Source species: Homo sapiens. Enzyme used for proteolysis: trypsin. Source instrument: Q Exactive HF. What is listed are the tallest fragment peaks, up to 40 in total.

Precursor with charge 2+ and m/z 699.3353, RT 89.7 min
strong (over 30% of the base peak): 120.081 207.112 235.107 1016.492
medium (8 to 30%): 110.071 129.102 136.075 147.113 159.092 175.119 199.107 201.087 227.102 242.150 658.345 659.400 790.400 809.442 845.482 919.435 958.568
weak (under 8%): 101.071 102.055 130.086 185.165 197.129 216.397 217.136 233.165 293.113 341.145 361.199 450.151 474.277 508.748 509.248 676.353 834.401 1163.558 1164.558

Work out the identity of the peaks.
120.081 (Imm-F), 1016.492 (y7), 207.112 (a2), 235.107 (b2), 790.400 (y5), 175.119 (y1), 227.102 (internal PE), 919.435 (y6), 658.345 (y4-H2O), 199.107 (internal PE-CO), 159.092 (Imm-W), 676.353 (y4), 1164.558 (y8 isotope), 1163.558 (y8), 474.277 (y3), 361.199 (y2), 509.248 (y7++ isotope), 341.145 (internal PEN), 102.055 (Imm-E), 508.748 (y7++)

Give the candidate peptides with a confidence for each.
SFFPENW(+15.99)LWR
Conf.: very likely, 90%
Lower-ranked matches: none

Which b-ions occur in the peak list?
b2.

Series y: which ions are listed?
y1, y2, y3, y4, y5, y6, y7 and y8.

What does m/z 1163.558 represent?
Assignment for m/z 1163.558: y8, i.e. the last 8 residues (FPENWLWR), charge 1+.

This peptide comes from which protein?
Complement C4-A (C4A, P0C0L4), residues 776 to 785 (other genes whose proteins hold it: 1).